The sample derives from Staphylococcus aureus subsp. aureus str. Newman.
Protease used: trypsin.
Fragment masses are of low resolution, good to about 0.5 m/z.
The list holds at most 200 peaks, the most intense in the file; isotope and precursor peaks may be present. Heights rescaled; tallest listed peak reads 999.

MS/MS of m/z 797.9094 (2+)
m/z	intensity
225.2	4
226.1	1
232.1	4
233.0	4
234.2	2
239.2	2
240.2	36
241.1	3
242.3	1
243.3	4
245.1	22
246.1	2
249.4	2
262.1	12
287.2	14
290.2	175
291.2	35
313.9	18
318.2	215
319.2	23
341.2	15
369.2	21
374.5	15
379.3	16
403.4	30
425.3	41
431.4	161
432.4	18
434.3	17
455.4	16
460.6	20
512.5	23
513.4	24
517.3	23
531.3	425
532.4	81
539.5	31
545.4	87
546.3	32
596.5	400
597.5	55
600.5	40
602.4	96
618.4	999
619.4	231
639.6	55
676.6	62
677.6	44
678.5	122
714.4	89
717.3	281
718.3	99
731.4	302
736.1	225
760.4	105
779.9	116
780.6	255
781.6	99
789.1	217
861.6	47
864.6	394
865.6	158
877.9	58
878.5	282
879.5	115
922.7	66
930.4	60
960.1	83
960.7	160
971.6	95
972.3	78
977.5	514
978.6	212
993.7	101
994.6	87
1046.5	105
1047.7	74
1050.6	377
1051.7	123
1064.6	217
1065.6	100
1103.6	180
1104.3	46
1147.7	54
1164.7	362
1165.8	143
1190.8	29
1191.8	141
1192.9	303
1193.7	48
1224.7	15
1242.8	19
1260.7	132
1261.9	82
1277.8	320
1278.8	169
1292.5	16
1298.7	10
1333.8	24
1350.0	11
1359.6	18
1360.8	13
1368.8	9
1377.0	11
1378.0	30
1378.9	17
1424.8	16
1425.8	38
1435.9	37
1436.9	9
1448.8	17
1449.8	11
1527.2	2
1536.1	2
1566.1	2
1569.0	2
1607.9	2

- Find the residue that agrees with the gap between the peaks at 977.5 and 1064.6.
  The spacing comes out at 87.1. That corresponds to serine (S), residue mass 87.0.

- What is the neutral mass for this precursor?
  First m/z − 1.00728, then × 2: 1593.804 Da.

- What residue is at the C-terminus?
  K (lysine).

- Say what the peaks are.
  434.3 (y4+) | 531.3 (y5+) | 618.4 (y6+) | 717.3 (y7+) | 864.6 (y8+) | 993.7 (y9+) | 1050.6 (y10+) | 1164.7 (y11+) | 1277.8 (y12+) | 639.6 (y12++) | 318.2 (b2+) | 431.4 (b3+) | 545.4 (b4+) | 602.4 (b5+) | 731.4 (b6+) | 878.5 (b7+) | 977.5 (b8+) | 1064.6 (b9+) | 1448.8 (b13+) | 513.4 (y5-H2O+) | 600.5 (y6-H2O+) | 1147.7 (y11-NH3+) | 1260.7 (y12-NH3+) | 714.4 (b6-NH3+) | 861.6 (b7-NH3+) | 1046.5 (b9-H2O+) | 290.2 (a2+) | 403.4 (a3+) | 789.1 (p-H2O++) | 432.4 (b3+ 13C) | 532.4 (y5+ 13C) | 546.3 (b4+ 13C) | 619.4 (y6+ 13C) | 718.3 (y7+ 13C) | 865.6 (y8+ 13C) | 879.5 (b7+ 13C) | 978.6 (b8+ 13C) | 1051.7 (y10+ 13C) | 1065.6 (b9+ 13C) | 1165.8 (y11+ 13C) | 1261.9 (y12-NH3+ 13C) | 1278.8 (y12+ 13C) | 1449.8 (b13+ 13C)

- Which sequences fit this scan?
  (+57.02)-IFLNGEFVSPSEAK 0.90

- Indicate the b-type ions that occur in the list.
  b2, b3, b4, b5, b6, b7, b8, b9 and b13.

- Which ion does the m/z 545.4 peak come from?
  The peak at m/z 545.4 is b4+: the first 4 residues (IFLN), charge 1+.

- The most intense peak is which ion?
  The ion observed at m/z 618.4 is y6+. It represents the last 6 residues (SPSEAK), charge 1+.

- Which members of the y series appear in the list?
  y4, y5, y6, y7, y8, y9, y10, y11 and y12.